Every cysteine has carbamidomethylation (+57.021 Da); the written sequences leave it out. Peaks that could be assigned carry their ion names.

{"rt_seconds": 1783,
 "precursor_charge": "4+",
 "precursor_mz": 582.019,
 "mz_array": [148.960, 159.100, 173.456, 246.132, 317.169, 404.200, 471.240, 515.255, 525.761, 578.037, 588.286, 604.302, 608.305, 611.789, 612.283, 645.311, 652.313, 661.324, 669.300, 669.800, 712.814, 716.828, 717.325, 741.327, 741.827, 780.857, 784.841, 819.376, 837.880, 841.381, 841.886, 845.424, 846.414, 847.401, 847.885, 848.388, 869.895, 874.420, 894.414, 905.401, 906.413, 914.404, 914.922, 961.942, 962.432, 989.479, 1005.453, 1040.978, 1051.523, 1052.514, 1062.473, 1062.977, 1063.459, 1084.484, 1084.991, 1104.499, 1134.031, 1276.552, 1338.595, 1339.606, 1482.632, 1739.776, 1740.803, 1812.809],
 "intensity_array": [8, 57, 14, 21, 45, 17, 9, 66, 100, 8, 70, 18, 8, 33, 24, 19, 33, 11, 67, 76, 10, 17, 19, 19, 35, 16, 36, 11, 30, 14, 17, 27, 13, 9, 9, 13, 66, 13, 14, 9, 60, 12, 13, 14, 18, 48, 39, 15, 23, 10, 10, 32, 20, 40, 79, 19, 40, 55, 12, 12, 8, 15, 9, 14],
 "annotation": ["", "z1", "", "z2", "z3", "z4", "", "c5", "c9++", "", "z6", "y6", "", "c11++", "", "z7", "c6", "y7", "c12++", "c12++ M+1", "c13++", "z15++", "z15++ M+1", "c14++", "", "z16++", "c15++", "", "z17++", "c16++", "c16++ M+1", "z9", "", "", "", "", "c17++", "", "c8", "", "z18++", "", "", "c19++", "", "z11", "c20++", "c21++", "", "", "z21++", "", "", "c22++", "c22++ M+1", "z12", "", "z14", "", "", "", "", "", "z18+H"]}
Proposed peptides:
1) GQTPNHNQRDGDSGSLGSPSASR	0.99
Molecular formula: C90H145N35O38
Explained intensity: 76%
Cleavages seen: 17 of 22
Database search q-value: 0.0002
Species: Mus musculus

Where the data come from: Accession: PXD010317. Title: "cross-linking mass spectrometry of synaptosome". Taxon: Mus musculus. Conditions of this sample: run type: fraction series; strain: C57BL/6; material: hippocampus; extract: synaptosome fraction; treatment: DSSO cross-linking; fraction: SCX fraction 18. Digestion was done with trypsin. The peptide ions were fragmented by ETD; the mass spectrometer was LTQ Orbitrap Elite.